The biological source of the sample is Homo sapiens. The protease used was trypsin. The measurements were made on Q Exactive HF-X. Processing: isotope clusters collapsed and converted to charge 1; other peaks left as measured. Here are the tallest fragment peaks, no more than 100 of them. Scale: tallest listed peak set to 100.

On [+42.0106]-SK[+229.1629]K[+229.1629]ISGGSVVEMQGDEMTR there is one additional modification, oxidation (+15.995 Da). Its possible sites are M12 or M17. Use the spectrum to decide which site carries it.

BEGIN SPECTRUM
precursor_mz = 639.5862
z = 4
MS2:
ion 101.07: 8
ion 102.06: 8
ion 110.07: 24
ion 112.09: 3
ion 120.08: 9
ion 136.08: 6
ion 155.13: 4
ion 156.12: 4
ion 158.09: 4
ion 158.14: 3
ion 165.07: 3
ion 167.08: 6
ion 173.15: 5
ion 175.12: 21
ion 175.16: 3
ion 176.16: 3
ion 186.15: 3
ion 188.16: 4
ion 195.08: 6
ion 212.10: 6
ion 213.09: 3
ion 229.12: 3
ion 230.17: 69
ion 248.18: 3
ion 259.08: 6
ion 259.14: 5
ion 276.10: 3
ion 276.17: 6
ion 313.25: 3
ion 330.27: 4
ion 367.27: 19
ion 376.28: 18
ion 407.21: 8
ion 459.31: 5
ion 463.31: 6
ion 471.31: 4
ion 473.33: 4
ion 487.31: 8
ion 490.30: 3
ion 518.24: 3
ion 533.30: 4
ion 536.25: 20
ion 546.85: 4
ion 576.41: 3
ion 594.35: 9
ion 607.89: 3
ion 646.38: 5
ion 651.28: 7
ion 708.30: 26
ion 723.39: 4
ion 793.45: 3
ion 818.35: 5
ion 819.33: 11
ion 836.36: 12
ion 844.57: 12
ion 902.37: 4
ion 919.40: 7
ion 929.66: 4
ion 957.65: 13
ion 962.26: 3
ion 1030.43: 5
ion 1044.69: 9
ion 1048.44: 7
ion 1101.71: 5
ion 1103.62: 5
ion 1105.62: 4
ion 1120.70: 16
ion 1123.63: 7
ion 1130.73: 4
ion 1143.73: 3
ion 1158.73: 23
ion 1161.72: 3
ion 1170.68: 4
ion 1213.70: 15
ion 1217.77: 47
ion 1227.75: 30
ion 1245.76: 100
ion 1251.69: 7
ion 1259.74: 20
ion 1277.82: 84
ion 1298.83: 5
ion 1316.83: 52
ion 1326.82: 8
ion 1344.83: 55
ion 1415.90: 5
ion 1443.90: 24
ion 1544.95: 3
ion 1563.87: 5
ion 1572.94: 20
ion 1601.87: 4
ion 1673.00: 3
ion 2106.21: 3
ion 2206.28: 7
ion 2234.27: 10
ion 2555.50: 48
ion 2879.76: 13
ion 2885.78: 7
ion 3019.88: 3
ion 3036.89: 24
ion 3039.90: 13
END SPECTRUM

The signal assigned to y4 at 536.25, y6 at 708.30 and y7 at 836.36 is compatible with M12 and not with M17. The modification is assigned to M12: [+42.0106]-SK[+229.1629]K[+229.1629]ISGGSVVEM[+15.9949]QGDEMTR.

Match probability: 99%
Peaks accounted for: b8 = 1245.76, whole tag = 230.17, b9 = 1344.83, a9 = 1316.83, a8 = 1217.77, b8-H2O = 1227.75, y6 = 708.30, b10 = 1443.90, b7 = 1158.73, y1 = 175.12, b11 = 1572.94, y4 = 536.25, b4 = 957.65, y7 = 836.36, b3 = 844.57, y7-NH3 = 819.33, b5 = 1044.69, immonium Q = 101.07, a1 = 102.06, b9-H2O = 1326.82, y3 = 407.21, b2 = 487.31, y9-CH4SO = 1048.44, y8-CH4SO = 919.40, y5 = 651.28, y2 = 276.17, a10 = 1415.90, b6 = 1101.71, y2-NH3 = 259.14, y7-H2O = 818.35, a2 = 459.31, a4 = 929.66, y1-NH3 = 158.09, a7 = 1130.73, y4-H2O = 518.24, a11 = 1544.95, immonium R-NH3 = 112.09